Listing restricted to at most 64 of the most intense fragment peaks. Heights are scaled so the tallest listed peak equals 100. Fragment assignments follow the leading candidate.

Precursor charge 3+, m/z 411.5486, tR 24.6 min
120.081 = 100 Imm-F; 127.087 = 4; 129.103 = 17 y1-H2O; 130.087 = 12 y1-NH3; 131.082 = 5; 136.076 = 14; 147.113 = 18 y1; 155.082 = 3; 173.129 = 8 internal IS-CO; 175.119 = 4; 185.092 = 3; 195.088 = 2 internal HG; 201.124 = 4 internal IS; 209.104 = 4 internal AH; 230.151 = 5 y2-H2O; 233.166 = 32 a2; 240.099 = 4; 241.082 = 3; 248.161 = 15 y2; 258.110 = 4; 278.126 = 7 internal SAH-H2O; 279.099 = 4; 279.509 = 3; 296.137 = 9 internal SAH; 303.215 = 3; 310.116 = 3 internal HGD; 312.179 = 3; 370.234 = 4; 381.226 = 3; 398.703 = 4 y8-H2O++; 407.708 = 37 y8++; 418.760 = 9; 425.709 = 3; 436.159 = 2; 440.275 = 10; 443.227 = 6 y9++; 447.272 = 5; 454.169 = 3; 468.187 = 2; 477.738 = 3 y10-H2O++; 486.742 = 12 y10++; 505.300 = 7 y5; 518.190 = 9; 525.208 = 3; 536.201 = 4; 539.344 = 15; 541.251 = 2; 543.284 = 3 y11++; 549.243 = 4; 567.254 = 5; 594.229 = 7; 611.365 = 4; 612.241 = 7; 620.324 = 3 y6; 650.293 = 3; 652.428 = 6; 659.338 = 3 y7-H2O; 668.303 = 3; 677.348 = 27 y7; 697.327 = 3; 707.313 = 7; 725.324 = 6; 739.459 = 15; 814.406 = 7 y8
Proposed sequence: FISAHGDGSLTK
Match confidence: firm
Elemental formula: C54H85N15O18; Bonds covered: 9 of 11; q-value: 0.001
Probable second peptide in the scan: QEYDESGPSIVHRK, charge 4, m/z 411.96; its peaks: b2 (258.110) | y2 (303.215) | y3 (440.275) | b4 (536.201) | y4 (539.344) | y5 (652.428) | y6 (739.459)

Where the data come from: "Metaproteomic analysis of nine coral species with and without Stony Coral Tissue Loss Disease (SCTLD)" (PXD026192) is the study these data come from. Sample conditions: organism: Pseudodiploria clivosa; material: coral nubbin (tissue with skeleton). Digest: trypsin. Acquired on Orbitrap Fusion Lumos.